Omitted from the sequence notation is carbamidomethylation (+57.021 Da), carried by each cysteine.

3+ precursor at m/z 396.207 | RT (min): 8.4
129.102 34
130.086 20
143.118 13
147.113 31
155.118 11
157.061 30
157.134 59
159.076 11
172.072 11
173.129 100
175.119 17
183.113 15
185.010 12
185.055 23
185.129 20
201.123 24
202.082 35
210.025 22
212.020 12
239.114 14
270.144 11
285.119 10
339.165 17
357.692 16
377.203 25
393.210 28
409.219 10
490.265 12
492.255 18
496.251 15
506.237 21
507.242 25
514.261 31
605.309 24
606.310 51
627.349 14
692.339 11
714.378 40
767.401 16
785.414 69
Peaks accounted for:
mz,ion
785.414,y7
714.378,y6
202.082,b2
129.102,y1-H2O
514.261,y4
147.113,y1
393.210,y7^2
377.203,y3
185.055,b2-NH3
130.086,y1-NH3
357.692,y6^2
767.401,y7-H2O
496.251,y4-H2O
627.349,y5
285.119,b3-H2O
409.219,internal ASLH
Best candidate: SNTVASLHTEK (99%)
Modifications: none
Theoretical neutral mass: 1185.5990 Da
Bonds covered: 7 of 10
From protein: Apolipoprotein B-100 (APOB, P04114)
Protein's organism: Homo sapiens
Neutral mass: 1185.599 Da
Order taken from the database: S1-N2, T3-V4, T9-E10

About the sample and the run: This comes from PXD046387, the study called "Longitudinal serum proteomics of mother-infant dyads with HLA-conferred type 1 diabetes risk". Sample origin: Homo sapiens. Recorded for this sample: material: cord blood serum; clinical group: HLA-conferred type 1 diabetes risk; time: birth. The sample was digested using trypsin. Peptides were fragmented with HCD and the spectra were recorded on Q Exactive HF.